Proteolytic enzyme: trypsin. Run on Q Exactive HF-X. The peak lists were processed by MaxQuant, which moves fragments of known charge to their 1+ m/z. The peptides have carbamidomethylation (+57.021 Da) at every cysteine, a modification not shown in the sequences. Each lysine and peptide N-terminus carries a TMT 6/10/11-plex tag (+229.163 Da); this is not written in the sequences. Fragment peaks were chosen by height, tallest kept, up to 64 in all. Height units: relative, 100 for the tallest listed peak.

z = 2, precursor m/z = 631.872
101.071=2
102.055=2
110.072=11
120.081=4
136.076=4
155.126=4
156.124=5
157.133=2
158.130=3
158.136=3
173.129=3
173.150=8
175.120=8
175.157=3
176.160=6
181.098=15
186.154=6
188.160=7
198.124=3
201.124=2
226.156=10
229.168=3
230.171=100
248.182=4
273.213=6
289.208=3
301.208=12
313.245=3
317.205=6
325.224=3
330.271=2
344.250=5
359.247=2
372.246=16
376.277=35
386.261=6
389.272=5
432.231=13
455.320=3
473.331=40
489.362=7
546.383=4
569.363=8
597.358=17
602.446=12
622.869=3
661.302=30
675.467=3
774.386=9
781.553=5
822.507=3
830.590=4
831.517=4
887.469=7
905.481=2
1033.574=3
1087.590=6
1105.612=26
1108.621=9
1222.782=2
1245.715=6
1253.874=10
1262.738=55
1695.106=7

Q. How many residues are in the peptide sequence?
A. Residues: 7.

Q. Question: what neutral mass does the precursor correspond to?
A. Evaluating 2 × (m/z − 1.00728) gives 1261.729 Da.

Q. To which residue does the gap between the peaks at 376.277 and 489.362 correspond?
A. The gap comes to 113.085. The residue that fits is leucine or isoleucine (L/I), residue mass 113.084.

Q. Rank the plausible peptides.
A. SDNDLLK (secure)

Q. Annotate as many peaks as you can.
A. 376.277 [y1], 489.362 [y2], 602.446 [y3], 831.517 [y5], 317.205 [b1], 432.231 [b2], 661.302 [b4], 774.386 [b5], 887.469 [b6], 359.247 [y1-NH3], 289.208 [a1], 622.869 [parent-H2O^2+], 1262.738 [parent], 230.171 [tag ion]

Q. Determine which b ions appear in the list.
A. b1, b2, b4, b5 and b6.

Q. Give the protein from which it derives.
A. SWI/SNF-related matrix-associated actin-dependent regulator of chromatin subfamily A containing DEAD/H box 1 (SMARCAD1, Q9H4L7), residues 173 to 179.